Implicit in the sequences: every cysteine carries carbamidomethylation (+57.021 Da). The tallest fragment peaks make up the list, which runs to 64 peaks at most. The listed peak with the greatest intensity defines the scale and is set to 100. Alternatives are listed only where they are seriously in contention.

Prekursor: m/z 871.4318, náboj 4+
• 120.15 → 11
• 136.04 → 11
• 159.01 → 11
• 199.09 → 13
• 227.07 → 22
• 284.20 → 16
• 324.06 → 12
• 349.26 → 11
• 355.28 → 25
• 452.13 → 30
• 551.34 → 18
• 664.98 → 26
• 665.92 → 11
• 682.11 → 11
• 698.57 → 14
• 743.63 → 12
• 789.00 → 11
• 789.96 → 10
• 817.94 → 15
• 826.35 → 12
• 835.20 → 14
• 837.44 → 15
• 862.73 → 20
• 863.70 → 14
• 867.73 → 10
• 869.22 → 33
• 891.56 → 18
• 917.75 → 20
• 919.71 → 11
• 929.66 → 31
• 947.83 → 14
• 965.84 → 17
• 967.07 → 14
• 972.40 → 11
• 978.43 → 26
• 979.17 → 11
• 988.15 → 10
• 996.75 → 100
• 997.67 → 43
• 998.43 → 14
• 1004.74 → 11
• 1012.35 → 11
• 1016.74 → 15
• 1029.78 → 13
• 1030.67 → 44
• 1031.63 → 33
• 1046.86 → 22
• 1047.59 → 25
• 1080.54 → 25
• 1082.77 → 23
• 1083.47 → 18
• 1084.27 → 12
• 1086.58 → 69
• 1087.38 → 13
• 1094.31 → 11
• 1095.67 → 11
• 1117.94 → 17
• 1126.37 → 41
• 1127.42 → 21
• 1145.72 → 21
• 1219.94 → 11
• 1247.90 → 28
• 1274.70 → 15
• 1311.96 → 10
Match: [+27.9949]-TPPAGVFYQGWSATPIANGSLGHDIHHPRGDAK - 0.80; T[+27.9949]PPAGVFYQGWSATPIANGSLGHDIHHPRGDAK - 0.05
Precursor neutral mass: 3481.698 Da
Fragment ions, taking the likeliest candidate: imm(F) 120.15, imm(Y) 136.04, imm(W) 159.01, a2 199.09, b2 227.07, b3 324.06, b5 452.13, b6 551.34, y19³⁺ 664.98, b7 or y20³⁺ 698.57, y17²⁺ 891.56, y8 917.75, b27³⁺ or y18²⁺ 947.83, y27³⁺ 978.43, y19²⁺ 996.75, y9 1030.67, y9 isotope 1031.63, y21²⁺ 1082.77, y31³⁺ 1086.58, y22²⁺ 1126.37, y10 1145.72, y24²⁺ 1247.90, b25-H2O²⁺ 1274.70, y25²⁺ 1311.96

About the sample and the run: Proteins were subjected to digestion with trypsin. The instrument was Orbitrap Fusion, and the fragmentation method was HCD. Fragments were measured at unit resolution, so match them within 0.5 m/z.